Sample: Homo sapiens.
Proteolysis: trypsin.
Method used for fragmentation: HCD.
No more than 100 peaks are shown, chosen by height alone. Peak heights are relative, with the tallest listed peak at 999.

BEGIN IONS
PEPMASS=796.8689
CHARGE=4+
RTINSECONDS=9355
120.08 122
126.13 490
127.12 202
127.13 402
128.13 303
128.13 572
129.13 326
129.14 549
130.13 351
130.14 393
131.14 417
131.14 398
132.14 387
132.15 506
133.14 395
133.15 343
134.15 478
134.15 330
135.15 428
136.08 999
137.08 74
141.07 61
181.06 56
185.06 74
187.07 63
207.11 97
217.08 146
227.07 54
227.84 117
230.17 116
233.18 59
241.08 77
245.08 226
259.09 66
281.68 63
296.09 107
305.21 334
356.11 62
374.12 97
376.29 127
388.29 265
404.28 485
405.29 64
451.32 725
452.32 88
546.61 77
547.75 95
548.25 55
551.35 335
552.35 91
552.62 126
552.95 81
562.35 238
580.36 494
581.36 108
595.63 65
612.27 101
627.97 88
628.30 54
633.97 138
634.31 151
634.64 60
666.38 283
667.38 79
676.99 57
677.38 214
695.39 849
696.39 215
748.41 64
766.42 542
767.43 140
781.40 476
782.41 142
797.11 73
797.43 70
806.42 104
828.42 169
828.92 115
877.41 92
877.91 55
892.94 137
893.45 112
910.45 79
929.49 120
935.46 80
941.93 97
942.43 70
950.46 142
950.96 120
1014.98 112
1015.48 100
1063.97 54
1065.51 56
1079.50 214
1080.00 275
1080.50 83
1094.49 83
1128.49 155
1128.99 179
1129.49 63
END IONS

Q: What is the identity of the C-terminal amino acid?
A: That is lysine (K).

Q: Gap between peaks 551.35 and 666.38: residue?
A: The observed gap, 115.03, agrees with the residue mass of aspartate (D), 115.03.

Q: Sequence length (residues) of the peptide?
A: The peptide is 18 residues long.

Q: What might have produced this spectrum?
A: [+304.2071]-VFDDES[+79.9663]DEK[+304.2071]EDEEYADEK[+304.2071] (almost certain)

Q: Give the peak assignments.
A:
  120.08 immonium F
  126.13 reporter
  127.12 reporter
  127.13 reporter
  128.13 reporter
  128.13 reporter
  129.13 reporter
  129.14 reporter
  130.13 reporter
  130.14 reporter
  131.14 reporter
  131.14 reporter
  132.14 reporter
  132.15 reporter
  133.14 reporter
  133.15 reporter
  134.15 reporter
  134.15 reporter
  135.15 reporter
  136.08 immonium Y
  137.08 immonium Y M+1
  187.07 int AD
  217.08 int DE-CO
  227.07 int DE-H2O
  241.08 int EE-H2O
  245.08 int DE
  259.09 int EE
  281.68 y2-H2O^2+
  305.21 whole tag
  356.11 int EDE-H2O
  374.12 int EDE
  376.29 a1
  404.28 b1
  405.29 b1 M+1
  451.32 y1
  452.32 y1 M+1
  551.35 b2
  552.35 b2 M+1
  562.35 y2-H2O
  580.36 y2
  581.36 y2 M+1
  666.38 b3
  667.38 b3 M+1
  677.38 y3-H2O
  695.39 y3
  696.39 y3 M+1
  748.41 y4-H2O
  766.42 y4
  767.43 y4 M+1
  781.40 b4
  782.41 b4 M+1
  806.42 int DEK[+304.2071]E
  828.42 b9-H3PO4^2+
  828.92 b9-H3PO4^2+ M+1
  877.41 b9^2+
  877.91 b9^2+ M+1
  892.94 b10-H3PO4^2+
  893.45 b10-H3PO4^2+ M+1
  910.45 b5
  929.49 y5
  941.93 b10^2+
  942.43 b10^2+ M+1
  950.46 b11-H3PO4^2+
  950.96 b11-H3PO4^2+ M+1
  1014.98 b12-H3PO4^2+
  1015.48 b12-H3PO4^2+ M+1
  1063.97 b12^2+
  1079.50 b13-H3PO4^2+
  1080.00 b13-H3PO4^2+ M+1
  1080.50 b13-H3PO4^2+ M+2
  1094.49 b7-H3PO4
  1128.49 b13^2+
  1128.99 b13^2+ M+1
  1129.49 b13^2+ M+2